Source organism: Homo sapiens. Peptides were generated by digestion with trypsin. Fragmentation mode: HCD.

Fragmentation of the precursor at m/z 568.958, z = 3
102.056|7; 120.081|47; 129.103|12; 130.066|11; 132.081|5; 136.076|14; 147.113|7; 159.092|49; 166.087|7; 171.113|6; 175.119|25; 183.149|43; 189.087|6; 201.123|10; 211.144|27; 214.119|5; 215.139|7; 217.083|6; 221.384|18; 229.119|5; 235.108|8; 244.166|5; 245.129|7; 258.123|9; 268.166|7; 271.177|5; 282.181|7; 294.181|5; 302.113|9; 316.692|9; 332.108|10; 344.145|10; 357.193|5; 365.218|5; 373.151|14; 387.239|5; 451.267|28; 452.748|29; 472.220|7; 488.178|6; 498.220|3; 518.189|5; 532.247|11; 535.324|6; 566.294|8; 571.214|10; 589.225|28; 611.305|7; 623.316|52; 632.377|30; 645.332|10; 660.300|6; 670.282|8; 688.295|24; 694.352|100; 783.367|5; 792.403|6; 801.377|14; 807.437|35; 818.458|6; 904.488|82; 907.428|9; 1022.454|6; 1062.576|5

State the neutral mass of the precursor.
The value is 1703.852 Da, the product of (m/z − 1.00728) and 3.

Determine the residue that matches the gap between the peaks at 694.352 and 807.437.
The two peaks differ by 113.085; this matches leucine or isoleucine (L/I), residue mass 113.084.

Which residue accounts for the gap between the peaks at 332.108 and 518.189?
That is a gap of 186.081, so it matches tryptophan (W) (residue mass 186.079).

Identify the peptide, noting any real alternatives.
TDDWAVLPLAGDYLR [confident, 99%]

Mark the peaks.
ion	m/z
imm(Y)	136.076
imm(W)	159.092
int(AV)	171.113
y1	175.119
int(LP-CO)	183.149
a2	189.087
int(LP)	211.144
b2	217.083
int(WA)	258.123
y2-NH3	271.177
int(PLA)	282.181
int(DW)	302.113
b3	332.108
int(WAV)	357.193
int(DWA)	373.151
y3	451.267
y8^2+	452.748
int(DWAV)	472.220
int(DDWA)	488.178
b4	518.189
y4	566.294
b5-H2O	571.214
b5	589.225
y5	623.316
a6	660.300
b6-H2O	670.282
b6	688.295
y6	694.352
b7-H2O	783.367
b7	801.377
y7	807.437
y8	904.488

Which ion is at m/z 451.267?
m/z 451.267 = y3; the last 3 residues (YLR), charge 1+.